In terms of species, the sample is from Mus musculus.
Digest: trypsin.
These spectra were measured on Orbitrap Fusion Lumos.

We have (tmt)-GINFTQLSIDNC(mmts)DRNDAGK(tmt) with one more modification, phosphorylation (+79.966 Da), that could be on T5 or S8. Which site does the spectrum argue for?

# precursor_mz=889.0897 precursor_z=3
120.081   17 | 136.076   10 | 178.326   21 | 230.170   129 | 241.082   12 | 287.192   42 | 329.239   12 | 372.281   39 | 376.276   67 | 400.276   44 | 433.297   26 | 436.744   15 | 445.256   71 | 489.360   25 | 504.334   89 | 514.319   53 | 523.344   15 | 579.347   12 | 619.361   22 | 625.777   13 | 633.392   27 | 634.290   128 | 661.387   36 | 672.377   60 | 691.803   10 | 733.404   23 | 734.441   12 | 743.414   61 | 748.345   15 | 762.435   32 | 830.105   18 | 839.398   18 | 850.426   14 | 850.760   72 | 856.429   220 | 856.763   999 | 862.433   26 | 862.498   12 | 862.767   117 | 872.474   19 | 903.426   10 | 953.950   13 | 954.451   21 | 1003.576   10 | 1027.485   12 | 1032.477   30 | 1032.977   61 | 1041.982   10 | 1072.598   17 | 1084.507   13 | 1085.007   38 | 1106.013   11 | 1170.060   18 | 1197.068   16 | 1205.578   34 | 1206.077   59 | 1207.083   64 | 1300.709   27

With the modification on S8 there is a fit to b(5) at 762.435 and b(7) at 1003.576; with it on T5 there is not. It is on S8, making the peptide (tmt)-GINFTQLS(ph)IDNC(mmts)DRNDAGK(tmt).

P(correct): 99%
Assignments:
120.081 → imm F
230.170 → tag ion
287.192 → b(1)
372.281 → a(2)
376.276 → y(1)
400.276 → b(2)
433.297 → y(2)
436.744 → y(6)-NH3²⁺
445.256 → y(6)²⁺
504.334 → y(3)
514.319 → b(3)
619.361 → y(4)
625.777 → y(9)-NH3²⁺
633.392 → a(4)
634.290 → y(9)²⁺
661.387 → b(4)
691.803 → y(10)²⁺
733.404 → y(5)
734.441 → a(5)
748.345 → y(11)²⁺
762.435 → b(5)
839.398 → y(13)-H3PO4²⁺
856.429 → parent-H3PO4³⁺
903.426 → y(14)-H3PO4²⁺
953.950 → y(15)-H3PO4²⁺
954.451 → y(15)-H3PO4²⁺ 13C
1003.576 → b(7)
1027.485 → y(16)-H3PO4²⁺
1032.477 → b(16)-H3PO4²⁺
1032.977 → b(16)-H3PO4²⁺ 13C
1072.598 → b(8)-H3PO4
1084.507 → y(17)-H3PO4²⁺
1300.709 → b(10)-H3PO4